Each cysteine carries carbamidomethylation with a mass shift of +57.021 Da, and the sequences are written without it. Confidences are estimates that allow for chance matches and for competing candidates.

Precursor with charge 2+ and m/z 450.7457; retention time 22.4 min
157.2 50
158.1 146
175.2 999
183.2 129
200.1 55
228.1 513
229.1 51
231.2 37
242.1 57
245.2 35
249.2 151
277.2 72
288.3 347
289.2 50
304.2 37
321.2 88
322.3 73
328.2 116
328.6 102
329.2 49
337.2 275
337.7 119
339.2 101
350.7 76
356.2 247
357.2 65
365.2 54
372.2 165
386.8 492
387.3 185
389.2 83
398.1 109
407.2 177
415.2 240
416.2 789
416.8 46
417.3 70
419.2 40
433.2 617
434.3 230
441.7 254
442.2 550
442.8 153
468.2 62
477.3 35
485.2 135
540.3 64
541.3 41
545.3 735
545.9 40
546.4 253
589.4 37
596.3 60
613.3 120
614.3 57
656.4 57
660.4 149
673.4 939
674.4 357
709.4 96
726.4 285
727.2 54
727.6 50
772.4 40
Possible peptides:
- AGVQEQIR [99%]
PTMs: none; Elemental formula: C37H65N13O13; Calculated monoisotopic mass: 899.4825 Da; Share of listed intensity explained: 66%; Cleavages seen: 7 of 7; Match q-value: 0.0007; Protein: EF-hand domain-containing protein (AB1Y20_003369, A0AB34JBD5); Residues: 165-172; Observed mass: 899.477 Da; Residues the ladder does not order: none
Explained peaks:
175.2: y(1)
673.4: y(5)
416.2: y(3)
545.3: y(4)
442.2: prec-18^2
228.1: b(3)
386.8: y(6)^2
674.4: y(5) 13C
288.3: y(2)
726.4: b(7)
337.2: y(5)^2
356.2: b(4)
415.2: y(7)^2
158.1: y(1)-17
485.2: b(5)
613.3: b(6)
339.2: b(4)-17
709.4: b(7)-17
357.2: b(4) 13C
468.2: b(5)-17
596.3: b(6)-17
614.3: b(6) 13C
656.4: y(5)-17
200.1: a(3)
727.2: b(7) 13C
157.2: y(1)-18
772.4: y(6)

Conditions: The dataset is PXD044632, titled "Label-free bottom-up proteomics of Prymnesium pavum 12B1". The sample analysed here came from Prymnesium parvum. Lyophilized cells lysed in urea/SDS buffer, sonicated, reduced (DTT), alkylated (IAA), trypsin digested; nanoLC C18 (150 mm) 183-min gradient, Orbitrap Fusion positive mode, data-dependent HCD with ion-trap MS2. Sample conditions: strain: 12B1; material: lyophilized cell pellet; extract: tryptic peptides (urea/SDS lysate). Proteins were subjected to digestion with trypsin. Instrument used: Orbitrap Fusion. Fragmentation used: CID. MS2 resolution: low (0.5 m/z tolerance).